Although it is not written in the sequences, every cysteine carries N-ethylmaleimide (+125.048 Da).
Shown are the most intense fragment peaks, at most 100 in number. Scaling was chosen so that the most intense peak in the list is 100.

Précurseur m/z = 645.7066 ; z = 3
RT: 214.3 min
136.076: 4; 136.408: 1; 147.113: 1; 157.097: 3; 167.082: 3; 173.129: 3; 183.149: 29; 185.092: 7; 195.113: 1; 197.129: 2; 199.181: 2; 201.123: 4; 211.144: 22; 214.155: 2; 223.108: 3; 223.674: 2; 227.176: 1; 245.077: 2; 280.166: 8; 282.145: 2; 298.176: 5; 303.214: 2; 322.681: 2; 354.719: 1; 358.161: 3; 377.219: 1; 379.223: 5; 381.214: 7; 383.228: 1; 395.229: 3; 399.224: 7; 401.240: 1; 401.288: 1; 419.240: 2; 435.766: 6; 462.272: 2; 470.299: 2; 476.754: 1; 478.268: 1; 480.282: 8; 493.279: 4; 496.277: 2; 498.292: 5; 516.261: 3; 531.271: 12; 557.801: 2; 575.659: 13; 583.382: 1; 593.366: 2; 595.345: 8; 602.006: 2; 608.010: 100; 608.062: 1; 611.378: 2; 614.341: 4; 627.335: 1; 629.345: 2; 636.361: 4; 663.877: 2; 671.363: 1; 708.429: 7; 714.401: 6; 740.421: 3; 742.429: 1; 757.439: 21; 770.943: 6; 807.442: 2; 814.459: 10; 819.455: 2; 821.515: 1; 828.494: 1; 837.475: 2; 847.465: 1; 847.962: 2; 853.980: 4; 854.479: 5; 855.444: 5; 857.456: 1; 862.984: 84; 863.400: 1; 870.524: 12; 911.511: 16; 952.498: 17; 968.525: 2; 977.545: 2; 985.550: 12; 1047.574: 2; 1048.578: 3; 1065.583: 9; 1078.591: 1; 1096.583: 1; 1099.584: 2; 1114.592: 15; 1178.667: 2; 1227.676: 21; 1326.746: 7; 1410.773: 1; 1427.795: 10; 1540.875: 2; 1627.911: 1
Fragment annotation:
147.113,y1 +K
303.214,y2 +R
531.271,y3 +C
322.681,y4++ +I
757.439,y5 +I
379.223,y5++
870.524,y6 +L
435.766,y6++
985.550,y7 +D
493.279,y7++
1114.592,y8 +E
557.801,y8++
1227.676,y9 +L
614.341,y9++
1326.746,y10 +V
663.877,y10++
1427.795,y11 +T
714.401,y11++
1540.875,y12 +I
770.943,y12++
1627.911,y13 +S
814.459,y13++
862.984,y14++ +P
575.659,y14+++
911.511,y15++ +P
608.010,y15+++
211.144,b2 +IP
395.229,b4 +PS
708.429,b7 +ITV
821.515,b8 +L
1065.583,b10 +ED
1178.667,b11 +L
968.525,y7-NH3
1096.583,y8-H2O
1410.773,y11-NH3
853.980,y14-H2O++
854.479,y14-NH3++
377.219,b4-H2O
1047.574,b10-H2O
183.149,a2
157.097,int PS-CO
167.082,int PS-H2O
173.129,int SI-CO
185.092,int PS
195.113,int PP
199.181,int LI-CO
201.123,int SI
227.176,int LI
245.077,int ED
280.166,int PSI-H2O
282.145,int PPS
298.176,int PSI
358.161,int LED
399.224,int PSIT
401.240,int SITV
496.277,int PPSIT
498.292,int PSITV
595.345,int PPSITV
611.378,int PSITVL
Putative IDs:
* IPPSITVLEDLIICRK - 99%
Modified residues: only the fixed ones; Intensity explained: 84%; Bonds covered: 15 of 15; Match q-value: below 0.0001; Measured neutral mass: 1934.098 Da

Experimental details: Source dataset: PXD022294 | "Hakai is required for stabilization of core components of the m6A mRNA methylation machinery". Origin (species): Drosophila melanogaster. Sample conditions: strain: S2R+; material: cells; genotype: control knockdown (lacZ dsRNA). Digested with trypsin. Run on Q Exactive Plus, fragmented with HCD.